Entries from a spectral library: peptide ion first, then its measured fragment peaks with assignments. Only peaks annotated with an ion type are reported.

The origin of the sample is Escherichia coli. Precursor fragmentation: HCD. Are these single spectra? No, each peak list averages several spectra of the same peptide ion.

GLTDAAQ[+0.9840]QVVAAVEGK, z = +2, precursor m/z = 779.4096
101.071 22 immonium Q
102.055 15 immonium E
129.102 64 y_1-H2O
130.087 30 y_1-NH3
143.082 11 int AA
143.118 100 a_2
147.113 48 y_1
186.124 10 y_2-H2O
197.129 25 int LT-H2O
200.140 10 int QV-CO
201.088 21 int AQ[+0.9840]
201.123 19 int VE-CO
204.135 55 y_2
215.139 17 int LT
217.082 44 int TD
228.135 14 int QV
229.118 17 int VE
254.150 17 b_3-H2O
270.109 12 int TDA-H2O
270.182 10 int VVA
272.123 11 int AAQ[+0.9840]
272.162 15 b_3
288.119 33 int TDA
315.166 40 y_3-H2O
329.147 26 int AQ[+0.9840]Q
333.178 42 y_3
369.179 13 b_4-H2O
371.194 15 int AAVE
387.151 10 int DAAQ[+0.9840]
432.246 32 y_4
440.214 13 b_5-H2O
458.226 10 b_5
503.283 34 y_5
574.321 45 y_6
673.388 31 y_7
772.458 15 y_8
900.518 12 y_9
1029.564 10 y_10
1100.596 10 y_11
ID confidence: fairly high, 90%
Runners-up: GLTDAAQQ[+0.9840]VVAAVEGK [very low, 5%]

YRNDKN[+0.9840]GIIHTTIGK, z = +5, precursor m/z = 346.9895
129.103 100 y_1-H2O
130.087 35 y_1-NH3
136.077 49 immonium Y
147.114 29 y_1
186.125 20 y_2-H2O
187.109 15 y_2-NH3
204.136 87 y_2
251.152 29 int IH
303.147 12 b_2-NH3
317.220 11 y_3
319.686 13 y_6-H2O++
320.177 9 b_2
328.692 23 y_6++
376.229 11 y_7-H2O++
385.234 16 y_7++
387.683 20 b_6-H2O++
388.179 11 b_6-NH3++
396.688 24 b_6++
404.878 14 b_10+++
416.689 8 b_7-NH3++
425.199 35 b_7++
438.562 8 b_11+++
472.248 8 b_12+++
481.741 9 b_8++
519.317 17 y_5
538.282 13 b_9++
549.243 23 b_4
606.812 18 b_10++
656.374 7 y_6
677.341 16 b_5
ID confidence: high, 98%